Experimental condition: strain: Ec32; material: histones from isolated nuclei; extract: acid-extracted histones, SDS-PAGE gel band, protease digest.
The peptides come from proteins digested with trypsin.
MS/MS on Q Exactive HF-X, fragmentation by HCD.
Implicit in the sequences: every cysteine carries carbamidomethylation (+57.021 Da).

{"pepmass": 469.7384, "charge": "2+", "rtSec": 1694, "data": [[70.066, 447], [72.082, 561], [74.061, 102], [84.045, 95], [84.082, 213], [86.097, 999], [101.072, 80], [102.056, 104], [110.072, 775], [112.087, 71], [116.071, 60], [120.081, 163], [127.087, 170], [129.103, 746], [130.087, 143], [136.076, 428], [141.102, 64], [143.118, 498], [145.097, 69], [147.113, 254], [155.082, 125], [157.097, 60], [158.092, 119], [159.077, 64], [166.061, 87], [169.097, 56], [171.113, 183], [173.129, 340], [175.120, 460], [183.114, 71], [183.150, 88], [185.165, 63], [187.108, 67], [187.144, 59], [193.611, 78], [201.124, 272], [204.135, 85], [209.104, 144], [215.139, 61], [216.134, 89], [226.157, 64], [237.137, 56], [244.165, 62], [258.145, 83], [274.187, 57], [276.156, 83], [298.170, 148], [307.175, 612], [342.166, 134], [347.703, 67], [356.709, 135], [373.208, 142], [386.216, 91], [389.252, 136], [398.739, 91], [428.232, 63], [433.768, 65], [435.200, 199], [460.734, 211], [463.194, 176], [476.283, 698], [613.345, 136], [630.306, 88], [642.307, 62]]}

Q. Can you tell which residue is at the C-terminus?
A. Arginine (R)

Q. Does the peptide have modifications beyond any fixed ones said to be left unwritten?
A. Yes, the following: cyclisation to pyroglutamate on the N-terminus.

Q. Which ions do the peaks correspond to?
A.
175.120 → y1 +R
389.252 → y3 +TI
476.283 → y4 +S
613.345 → y5 +H
307.175 → y5²⁺
356.709 → y6²⁺ +V
463.194 → b4
158.092 → y1-NH3
298.170 → y5-H2O²⁺
347.703 → y6-H2O²⁺
84.045 → a1
435.200 → a4
460.734 → prec-H2O²⁺
187.144 → int. TI-CO
215.139 → int. TI
237.137 → int. VH
72.082 → imm. V
74.061 → imm. T
86.097 → imm. L/I
101.072 → imm. Q
110.072 → imm. H
112.087 → imm. R-NH3

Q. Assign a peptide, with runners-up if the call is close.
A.
1. (pyro)-QDVHSTIR | very high, 99%